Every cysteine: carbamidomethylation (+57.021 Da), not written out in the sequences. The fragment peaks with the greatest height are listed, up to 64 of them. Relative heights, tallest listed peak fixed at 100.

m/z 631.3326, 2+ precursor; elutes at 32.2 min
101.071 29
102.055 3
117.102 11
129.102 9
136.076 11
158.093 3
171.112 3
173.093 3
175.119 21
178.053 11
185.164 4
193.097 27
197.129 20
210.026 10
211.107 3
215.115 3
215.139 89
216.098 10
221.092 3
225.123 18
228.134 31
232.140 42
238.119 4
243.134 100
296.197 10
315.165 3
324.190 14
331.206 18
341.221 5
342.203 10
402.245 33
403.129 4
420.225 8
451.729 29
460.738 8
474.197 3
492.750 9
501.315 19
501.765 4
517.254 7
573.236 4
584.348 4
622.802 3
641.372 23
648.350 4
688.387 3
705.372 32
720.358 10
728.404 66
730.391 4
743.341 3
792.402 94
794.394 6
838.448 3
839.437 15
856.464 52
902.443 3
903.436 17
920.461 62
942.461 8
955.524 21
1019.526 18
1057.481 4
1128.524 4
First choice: ELVQSGM[+15.9949]VAVGR
Assignment confidence: 99%
Elemental formula: C52H92N16O18S | Intensity explained: 79% | Backbone bonds with an ion: 10 of 11 | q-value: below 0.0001 | Taxon: Amycolatopsis mediterranei | Precursor neutral mass: 1260.651 Da
Peak identities:
ion	m/z
imm. Q	101.071
a1	102.055
y1-NH3	158.093
int(VA)	171.112
y1	175.119
y2-NH3	215.115
a2	215.139
int(QS)	216.098
b2-H2O	225.123
int(VQ)	228.134
y2	232.140
b2	243.134
int(VQS)	315.165
b3-H2O	324.190
y3	331.206
b3	342.203
y4	402.245
y9-H2O^2	451.729
y9^2	460.738
y5	501.315
y6-CH4SO	584.348
y7-CH4SO	641.372
y6	648.350
y7	705.372
y8-CH4SO	728.404
b7-H2O	743.341
y8	792.402
y9-CH4SO	856.464
y9-H2O	902.443
y9-NH3	903.436
y9	920.461
y10-CH4SO	955.524
y10	1019.526

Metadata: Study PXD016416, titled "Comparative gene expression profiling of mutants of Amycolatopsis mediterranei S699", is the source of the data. The sample originates from Amycolatopsis mediterranei S699. Proteome profiling compares wild type Amycolatopsis mediterranei S699 with the mutant DCO#34, which produces 24-desmethylrifamycin B, at 42 h and 96 h of growth to study how rifamycin and its analog are made. A strain that does not produce the analog serves as negative control. Conditions of this sample: material: cells. Proteins were digested with trypsin. Spectra from Q Exactive.